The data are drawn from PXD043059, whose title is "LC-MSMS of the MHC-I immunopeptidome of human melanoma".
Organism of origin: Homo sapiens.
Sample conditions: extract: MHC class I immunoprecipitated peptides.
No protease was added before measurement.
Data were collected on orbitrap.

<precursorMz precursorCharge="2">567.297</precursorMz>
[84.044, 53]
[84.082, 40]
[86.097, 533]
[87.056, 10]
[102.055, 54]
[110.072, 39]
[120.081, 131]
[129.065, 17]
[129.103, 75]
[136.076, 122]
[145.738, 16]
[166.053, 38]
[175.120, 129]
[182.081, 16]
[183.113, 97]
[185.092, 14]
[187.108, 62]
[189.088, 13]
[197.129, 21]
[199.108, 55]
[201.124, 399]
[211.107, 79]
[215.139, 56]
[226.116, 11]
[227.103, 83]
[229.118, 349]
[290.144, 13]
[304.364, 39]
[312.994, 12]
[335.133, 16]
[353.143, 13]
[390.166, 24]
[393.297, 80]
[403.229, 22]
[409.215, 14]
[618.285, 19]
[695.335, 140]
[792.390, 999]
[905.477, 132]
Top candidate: EVLPEYLDR
Reliability: near certain
Modified residues: none
Calculated monoisotopic mass: 1132.5764 Da
Share of listed intensity explained: 79%
What each peak is: y1 (175.120), y2 (290.144), y3 (403.229), y5 (695.335), y6 (792.390), y7 (905.477), b2 (229.118), b2-18 (211.107), a1 (102.055), a2 (201.124), PE-28 internal (199.108), PE internal (227.103), PEY internal (390.166), E-18 immonium (84.044), L/I immonium (86.097), Y immonium (136.076)